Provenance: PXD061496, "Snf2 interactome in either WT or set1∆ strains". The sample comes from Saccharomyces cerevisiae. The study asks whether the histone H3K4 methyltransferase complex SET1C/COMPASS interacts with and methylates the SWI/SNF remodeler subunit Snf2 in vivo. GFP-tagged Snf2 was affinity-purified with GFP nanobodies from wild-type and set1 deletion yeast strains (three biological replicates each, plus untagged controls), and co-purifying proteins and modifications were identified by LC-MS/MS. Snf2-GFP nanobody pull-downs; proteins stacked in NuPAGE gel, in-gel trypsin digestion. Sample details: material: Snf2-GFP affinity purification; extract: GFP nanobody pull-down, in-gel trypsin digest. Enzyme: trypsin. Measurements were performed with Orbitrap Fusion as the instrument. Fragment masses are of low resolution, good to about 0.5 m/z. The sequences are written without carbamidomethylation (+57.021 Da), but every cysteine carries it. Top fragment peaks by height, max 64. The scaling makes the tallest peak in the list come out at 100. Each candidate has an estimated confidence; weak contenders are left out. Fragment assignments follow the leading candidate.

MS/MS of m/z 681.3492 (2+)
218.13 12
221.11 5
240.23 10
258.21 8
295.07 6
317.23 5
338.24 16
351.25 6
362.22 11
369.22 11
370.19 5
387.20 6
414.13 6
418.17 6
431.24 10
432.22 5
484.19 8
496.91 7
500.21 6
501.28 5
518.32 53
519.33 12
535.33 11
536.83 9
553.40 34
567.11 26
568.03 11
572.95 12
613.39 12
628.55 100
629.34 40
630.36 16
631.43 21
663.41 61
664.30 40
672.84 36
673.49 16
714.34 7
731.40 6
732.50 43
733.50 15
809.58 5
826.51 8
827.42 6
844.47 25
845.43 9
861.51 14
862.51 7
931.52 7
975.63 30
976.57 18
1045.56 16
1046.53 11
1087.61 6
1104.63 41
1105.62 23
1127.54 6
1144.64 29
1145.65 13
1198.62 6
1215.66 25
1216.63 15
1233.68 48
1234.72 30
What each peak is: [(218.13, "y2 +AK"), (317.23, "y3 +V"), (431.24, "y4 +N"), (518.32, "y5 +S"), (631.43, "y6 +I"), (732.50, "y7 +T"), (861.51, "y8 +E"), (975.63, "y9 +N"), (1104.63, "y10 +E"), (1233.68, "y11 +E"), (258.21, "b2 +KE"), (387.20, "b3 +E"), (630.36, "b5 +NE"), (731.40, "b6 +T"), (844.47, "b7 +I"), (931.52, "b8 +S"), (1045.56, "b9 +N"), (1144.64, "b10 +V"), (572.95, "b10++"), (1215.66, "b11 +A"), (1087.61, "y10-NH3"), (240.23, "b2-H2O"), (369.22, "b3-H2O"), (484.19, "b4-NH3"), (714.34, "b6-NH3"), (826.51, "b7-H2O"), (1127.54, "b10-NH3"), (1198.62, "b11-NH3"), (613.39, "b5-NH3 or y6-H2O"), (672.84, "p-H2O++"), (519.33, "y5 iso1"), (733.50, "y7 iso1"), (845.43, "b7 iso1"), (862.51, "y8 iso1"), (976.57, "y9 iso1"), (1046.53, "b9 iso1"), (1105.62, "y10 iso1"), (1145.65, "b10 iso1"), (1234.72, "y11 iso1")]
Interpretation: KEENETISNVAK (high)
PTMs: none | Formula: C56H96N16O23 | Calculated mass: 1360.6834 Da | Precursor error: +0.3 ppm | Intensity explained: 60% | Bonds covered: 11 of 11 | Protein: Transcription regulatory protein SNF2 (SNF2, P22082) | Precursor neutral mass: 1360.684 Da